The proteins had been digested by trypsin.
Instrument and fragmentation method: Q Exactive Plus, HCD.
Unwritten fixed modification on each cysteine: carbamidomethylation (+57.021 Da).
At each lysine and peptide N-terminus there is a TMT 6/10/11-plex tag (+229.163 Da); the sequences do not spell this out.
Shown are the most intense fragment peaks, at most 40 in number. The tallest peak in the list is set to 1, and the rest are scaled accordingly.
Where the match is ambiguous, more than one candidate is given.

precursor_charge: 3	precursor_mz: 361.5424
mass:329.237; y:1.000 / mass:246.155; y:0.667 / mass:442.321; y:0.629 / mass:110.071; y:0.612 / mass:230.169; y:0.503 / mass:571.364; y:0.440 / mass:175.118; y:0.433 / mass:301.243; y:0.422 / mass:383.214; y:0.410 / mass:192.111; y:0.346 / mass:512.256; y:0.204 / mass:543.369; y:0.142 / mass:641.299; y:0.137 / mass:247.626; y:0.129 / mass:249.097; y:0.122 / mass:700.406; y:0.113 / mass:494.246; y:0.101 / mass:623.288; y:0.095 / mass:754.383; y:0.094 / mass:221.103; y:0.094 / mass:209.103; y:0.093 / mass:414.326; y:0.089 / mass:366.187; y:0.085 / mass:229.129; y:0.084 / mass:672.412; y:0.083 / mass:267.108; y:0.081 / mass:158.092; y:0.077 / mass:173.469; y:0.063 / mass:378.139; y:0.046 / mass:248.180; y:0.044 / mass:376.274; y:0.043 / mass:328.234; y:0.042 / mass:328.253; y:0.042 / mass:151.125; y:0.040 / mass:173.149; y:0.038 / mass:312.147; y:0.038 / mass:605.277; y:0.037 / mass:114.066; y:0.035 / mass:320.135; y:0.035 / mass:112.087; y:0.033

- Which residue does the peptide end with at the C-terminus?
  Arginine [R].

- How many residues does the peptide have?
  Its length is 7 residues.

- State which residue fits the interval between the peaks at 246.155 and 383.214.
  Subtraction gives 137.059, which matches the residue mass of histidine (H) (137.059).

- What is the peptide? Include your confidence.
  VLEEHAR (confidence 99%)

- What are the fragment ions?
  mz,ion
329.237,b1
246.155,y2
442.321,b2
110.071,immonium H
230.169,intact tag
571.364,b3
175.118,y1
301.243,a1
383.214,y3
192.111,y3++
512.256,y4
543.369,a3
641.299,y5
247.626,y4-H2O++
249.097,internal-EH-H2O
700.406,b4
494.246,y4-H2O
623.288,y5-H2O
754.383,y6
209.103,internal-HA
414.326,a2
366.187,y3-NH3
229.129,y2-NH3
672.412,a4
267.108,internal-EH
158.092,y1-NH3
312.147,y5-H2O++
112.087,immonium R-NH3

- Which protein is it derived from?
  dihydrofolate synthase (CTHT_0066900, G0SGM8, Chaetomium thermophilum), residues 185 to 191.